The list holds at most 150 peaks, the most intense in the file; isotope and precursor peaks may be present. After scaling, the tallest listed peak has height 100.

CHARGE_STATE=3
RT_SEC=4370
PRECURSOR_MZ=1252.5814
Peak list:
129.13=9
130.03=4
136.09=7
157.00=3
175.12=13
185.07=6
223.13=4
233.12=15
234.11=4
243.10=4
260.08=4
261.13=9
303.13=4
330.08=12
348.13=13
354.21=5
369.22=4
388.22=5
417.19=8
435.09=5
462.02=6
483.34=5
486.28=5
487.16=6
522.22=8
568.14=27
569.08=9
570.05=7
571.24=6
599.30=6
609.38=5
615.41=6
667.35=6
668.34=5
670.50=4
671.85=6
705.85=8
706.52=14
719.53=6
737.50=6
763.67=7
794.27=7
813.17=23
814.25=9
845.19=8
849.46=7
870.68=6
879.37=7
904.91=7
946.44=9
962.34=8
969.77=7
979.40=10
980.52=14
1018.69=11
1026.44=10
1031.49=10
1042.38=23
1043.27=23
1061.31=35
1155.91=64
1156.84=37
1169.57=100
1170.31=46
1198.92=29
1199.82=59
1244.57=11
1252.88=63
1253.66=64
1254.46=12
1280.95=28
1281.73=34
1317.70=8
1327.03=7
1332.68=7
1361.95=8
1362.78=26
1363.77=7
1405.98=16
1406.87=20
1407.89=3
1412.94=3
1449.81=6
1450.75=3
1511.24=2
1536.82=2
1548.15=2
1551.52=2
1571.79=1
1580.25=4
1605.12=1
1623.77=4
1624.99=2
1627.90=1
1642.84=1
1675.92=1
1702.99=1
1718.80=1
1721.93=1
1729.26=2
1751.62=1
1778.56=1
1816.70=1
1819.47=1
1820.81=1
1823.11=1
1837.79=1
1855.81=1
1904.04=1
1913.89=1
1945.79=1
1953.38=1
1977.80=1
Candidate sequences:
  YSPYSSSSSSYYSPEGALCDVDAYGTVQLRPLHR: 99%
PTMs: none; Precursor neutral mass: 3754.722 Da
Explained peaks:
175.12 y1
522.22 y4
1018.69 y8
705.85 y12++
813.17 y14++
870.68 y15++
1042.38 y19++
1155.91 y21++
1280.95 y23++
1405.98 y25++
1169.57 y32+++
348.13 b3
946.44 b9
1913.89 b18
233.12 b2-H2O
330.08 b3-H2O
667.35 b6-H2O
1281.73 b24-H2O++
223.13 a2

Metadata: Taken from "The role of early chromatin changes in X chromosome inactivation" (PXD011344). The sample was taken from Mus musculus. Recorded for this sample: strain: TX1072 female embryonic stem cell line or derived clone; material: embryonic stem cell nuclear extract; extract: anti-FLAG immunoprecipitation, on-bead digest. The protein sample was treated with trypsin for digestion. Tandem mass spectra were obtained on Orbitrap Fusion by means of HCD fragmentation. Fragment tolerance: 0.5 m/z.